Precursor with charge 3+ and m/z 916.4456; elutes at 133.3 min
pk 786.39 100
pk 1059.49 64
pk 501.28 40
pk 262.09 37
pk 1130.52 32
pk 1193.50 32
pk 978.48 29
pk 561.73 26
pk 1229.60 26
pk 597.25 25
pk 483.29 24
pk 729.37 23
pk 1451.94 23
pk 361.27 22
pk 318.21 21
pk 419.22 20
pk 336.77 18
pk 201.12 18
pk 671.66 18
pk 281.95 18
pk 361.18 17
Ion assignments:
| m/z | ion |
|---|---|
| 262.09 | b2 |
| 501.28 | y4 |
| 729.37 | y6 |
| 786.39 | y7 |
| 1059.49 | y10 |
| 1130.52 | y11 |
| 1193.50 | b12 |
| 1229.60 | y12 |
Potential peptides:
* NM[+15.9949]ITGAAQM[+15.9949]DGAILVVAGTDGPMPQTR 90%
Share of listed intensity explained: 56%
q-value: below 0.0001
Protein match: Elongation factor Tu (tuf, Q8KAH0)
Position in protein: 91-117
Taxon: Chlorobaculum tepidum
Observed mass: 2746.315 Da

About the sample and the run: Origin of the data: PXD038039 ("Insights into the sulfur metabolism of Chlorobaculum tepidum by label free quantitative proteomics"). The sample material stems from Chlorobaculum tepidum TLS. Sample details: material: whole cell lysate; time: 20 hours post incubation. Protein cleavage by trypsin. Frag. method: HCD.